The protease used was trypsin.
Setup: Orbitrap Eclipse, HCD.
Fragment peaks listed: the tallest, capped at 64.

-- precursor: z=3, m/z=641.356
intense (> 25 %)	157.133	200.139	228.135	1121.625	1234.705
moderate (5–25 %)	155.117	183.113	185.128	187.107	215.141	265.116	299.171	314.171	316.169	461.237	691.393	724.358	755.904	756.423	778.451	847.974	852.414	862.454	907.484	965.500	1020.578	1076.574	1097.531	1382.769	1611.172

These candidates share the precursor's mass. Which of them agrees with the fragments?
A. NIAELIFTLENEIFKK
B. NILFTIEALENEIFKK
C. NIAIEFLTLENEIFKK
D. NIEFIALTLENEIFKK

Option C.

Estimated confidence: secure, 99%
Ion assignments: 157.133: internal-IA-CO; 185.128: internal-IA; 200.139: a2; 215.141: internal-LT; 228.135: b2; 299.171: b3; 314.171: internal-AIE; 461.237: internal-AIEF; 691.393: y11 2+; 755.904: y12 2+; 778.451: y6; 847.974: y14 2+; 907.484: y7; 1020.578: y8; 1121.625: y9; 1234.705: y10